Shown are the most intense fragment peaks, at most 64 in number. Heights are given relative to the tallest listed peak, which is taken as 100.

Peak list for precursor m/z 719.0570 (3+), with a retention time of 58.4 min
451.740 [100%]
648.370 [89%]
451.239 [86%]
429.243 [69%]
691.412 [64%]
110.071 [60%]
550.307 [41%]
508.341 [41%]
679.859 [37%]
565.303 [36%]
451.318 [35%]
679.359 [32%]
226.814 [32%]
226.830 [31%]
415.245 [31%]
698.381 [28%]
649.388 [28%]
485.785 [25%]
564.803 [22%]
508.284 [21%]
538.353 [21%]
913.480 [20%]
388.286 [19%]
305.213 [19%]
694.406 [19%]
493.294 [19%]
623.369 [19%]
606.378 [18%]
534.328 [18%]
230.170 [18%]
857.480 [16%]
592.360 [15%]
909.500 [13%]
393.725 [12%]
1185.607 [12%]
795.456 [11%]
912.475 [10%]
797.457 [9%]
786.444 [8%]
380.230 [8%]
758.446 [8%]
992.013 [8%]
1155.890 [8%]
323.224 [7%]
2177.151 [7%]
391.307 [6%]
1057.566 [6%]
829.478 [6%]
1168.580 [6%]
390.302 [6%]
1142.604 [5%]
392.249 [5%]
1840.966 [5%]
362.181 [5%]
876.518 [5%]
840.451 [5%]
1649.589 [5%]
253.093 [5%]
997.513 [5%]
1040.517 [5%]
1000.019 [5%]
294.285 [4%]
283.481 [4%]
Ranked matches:
1. [+304.2071]-STLNHIEFNTADGK[+304.2071] (prob. 99%)
Modified residues: a TMTpro tag on the N-terminus and a TMTpro tag on K14
Calculated mass: 2154.1566 Da
Error: -3.5 ppm
Matched intensity: 32%
Backbone bonds with an ion: 12 of 13
Source protein: Glutathione peroxidase (btuE, Q6MQX6)
Residues: 2-15
Taxon: Bdellovibrio bacteriovorus
Annotation: 429.243 b5²⁺ | 110.071 Imm-H | 550.307 b7²⁺ | 508.341 y2 | 451.318 y1 | 485.785 b6²⁺ | 305.213 tag ion | 694.406 y4 | 493.294 b2 | 623.369 y3 | 606.378 b3 | 857.480 b5 | 909.500 y6 | 1185.607 y8 | 795.456 y5 | 1168.580 y8-NH3 | 392.249 b1 | 840.451 b5-NH3

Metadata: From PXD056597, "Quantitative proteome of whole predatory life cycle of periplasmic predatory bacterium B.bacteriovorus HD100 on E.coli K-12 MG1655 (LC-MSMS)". Organism: Bdellovibrio bacteriovorus HD100. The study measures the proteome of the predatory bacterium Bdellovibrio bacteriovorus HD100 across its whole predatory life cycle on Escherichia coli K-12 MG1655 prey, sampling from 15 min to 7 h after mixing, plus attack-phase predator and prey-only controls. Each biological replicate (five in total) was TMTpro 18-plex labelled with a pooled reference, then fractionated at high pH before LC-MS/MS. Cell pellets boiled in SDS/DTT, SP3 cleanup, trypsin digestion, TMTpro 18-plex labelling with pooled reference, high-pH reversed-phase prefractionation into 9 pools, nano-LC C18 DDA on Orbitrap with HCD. Conditions of this sample: strain: HD100 and K-12 MG1655; material: cell pellet; genotype: wild type; medium: Ca/HEPES buffer. Cleaved with trypsin. Acquisition instrument: Orbitrap Fusion Lumos.